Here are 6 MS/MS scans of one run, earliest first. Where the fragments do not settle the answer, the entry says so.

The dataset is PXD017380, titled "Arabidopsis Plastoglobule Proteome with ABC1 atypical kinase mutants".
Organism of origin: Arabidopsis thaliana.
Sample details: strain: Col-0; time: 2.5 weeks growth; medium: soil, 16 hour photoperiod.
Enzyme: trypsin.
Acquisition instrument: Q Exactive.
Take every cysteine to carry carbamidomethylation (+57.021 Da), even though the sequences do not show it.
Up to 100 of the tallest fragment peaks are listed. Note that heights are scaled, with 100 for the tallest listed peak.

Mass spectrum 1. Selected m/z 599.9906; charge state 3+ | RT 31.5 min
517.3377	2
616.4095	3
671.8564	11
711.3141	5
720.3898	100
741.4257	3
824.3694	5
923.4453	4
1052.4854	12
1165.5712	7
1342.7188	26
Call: TTRPESIDSRHGKSVK, doubtful
Peak assignments: 720.3898 -> y13++ | 1342.7188 -> y12 | 671.8564 -> y12++

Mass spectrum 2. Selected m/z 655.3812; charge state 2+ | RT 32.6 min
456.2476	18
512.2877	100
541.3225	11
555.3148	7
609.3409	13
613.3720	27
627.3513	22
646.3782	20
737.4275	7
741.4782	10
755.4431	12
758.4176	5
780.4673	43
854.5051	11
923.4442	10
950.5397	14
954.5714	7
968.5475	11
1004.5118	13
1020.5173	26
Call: no reliable match

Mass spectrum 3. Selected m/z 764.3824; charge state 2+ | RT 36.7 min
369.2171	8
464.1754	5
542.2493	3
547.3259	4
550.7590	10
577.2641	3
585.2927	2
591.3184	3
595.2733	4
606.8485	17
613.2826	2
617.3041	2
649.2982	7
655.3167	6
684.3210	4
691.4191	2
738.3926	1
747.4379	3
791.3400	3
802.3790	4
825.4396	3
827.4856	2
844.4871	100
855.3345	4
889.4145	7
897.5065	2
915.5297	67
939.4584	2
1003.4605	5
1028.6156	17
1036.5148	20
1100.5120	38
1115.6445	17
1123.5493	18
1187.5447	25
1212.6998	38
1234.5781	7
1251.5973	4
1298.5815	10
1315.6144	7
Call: LVQSPNSFFM(ox)DVK, confident
Peak assignments: 1100.5120 -> y9 | 1187.5447 -> y10 | 1036.5148 -> y9-CH4SO | 1123.5493 -> y10-CH4SO | 550.7590 -> y9++ | 1298.5815 -> y11-NH3 | 649.2982 -> y11-H2O++ | 1315.6144 -> y11 | 889.4145 -> y7 | 655.3167 -> y5 | 1003.4605 -> y8 | 1251.5973 -> y11-CH4SO | 802.3790 -> y6 | 542.2493 -> y9-NH3++ | 591.3184 -> y5-CH4SO | 939.4584 -> y8-CH4SO
Apparently also in the isolation window: EGEPSIAPSLTLTGR/2 at m/z 764.41, with 547.3259 -> y5 | 613.2826 -> b6 | 684.3210 -> b7 | 747.4379 -> y7 | 844.4871 -> y8 | 915.5297 -> y9 | 1028.6156 -> y10 | 1115.6445 -> y11 | 1212.6998 -> y12

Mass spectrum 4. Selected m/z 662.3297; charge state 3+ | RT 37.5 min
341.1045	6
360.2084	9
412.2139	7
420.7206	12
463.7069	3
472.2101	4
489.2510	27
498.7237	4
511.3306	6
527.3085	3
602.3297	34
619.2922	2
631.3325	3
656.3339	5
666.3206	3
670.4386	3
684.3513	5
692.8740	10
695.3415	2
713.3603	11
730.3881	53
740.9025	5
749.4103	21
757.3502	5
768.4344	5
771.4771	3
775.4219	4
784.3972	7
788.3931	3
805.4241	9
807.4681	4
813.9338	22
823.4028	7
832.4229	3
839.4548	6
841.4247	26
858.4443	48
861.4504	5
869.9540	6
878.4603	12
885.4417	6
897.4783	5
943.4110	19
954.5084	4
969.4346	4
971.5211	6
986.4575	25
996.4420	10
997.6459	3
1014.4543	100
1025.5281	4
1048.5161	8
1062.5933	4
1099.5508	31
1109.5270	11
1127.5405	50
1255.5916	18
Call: no peptide assigned

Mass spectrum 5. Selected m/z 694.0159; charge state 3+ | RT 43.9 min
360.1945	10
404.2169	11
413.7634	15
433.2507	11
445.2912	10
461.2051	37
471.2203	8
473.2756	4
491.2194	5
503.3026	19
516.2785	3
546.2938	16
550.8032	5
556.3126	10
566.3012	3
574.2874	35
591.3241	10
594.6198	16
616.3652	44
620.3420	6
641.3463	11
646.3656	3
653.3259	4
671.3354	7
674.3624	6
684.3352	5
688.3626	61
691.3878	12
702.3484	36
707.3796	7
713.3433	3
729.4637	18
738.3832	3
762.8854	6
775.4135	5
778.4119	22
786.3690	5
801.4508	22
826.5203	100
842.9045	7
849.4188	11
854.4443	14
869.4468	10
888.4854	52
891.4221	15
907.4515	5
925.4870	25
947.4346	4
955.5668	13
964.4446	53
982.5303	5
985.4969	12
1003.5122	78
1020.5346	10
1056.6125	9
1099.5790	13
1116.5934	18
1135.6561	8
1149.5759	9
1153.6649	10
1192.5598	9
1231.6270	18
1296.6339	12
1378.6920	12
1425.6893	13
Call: no reliable match
Seems to contain ions of: FPYVLAYAPTEPILVQTR/3 at m/z 693.39, with 620.3420 -> b5 | 729.4637 -> y6 | 826.5203 -> y7 | 854.4443 -> b7 | 925.4870 -> b8 | 1153.6649 -> y10

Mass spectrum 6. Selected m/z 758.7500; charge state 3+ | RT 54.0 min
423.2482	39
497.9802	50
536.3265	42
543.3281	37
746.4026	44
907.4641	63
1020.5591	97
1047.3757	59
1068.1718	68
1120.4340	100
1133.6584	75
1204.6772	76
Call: AQSIATVEQAAALIEELLFEK, tentative
Peak assignments: 1020.5591 -> y8 | 1204.6772 -> y10 | 1133.6584 -> y9 | 907.4641 -> y7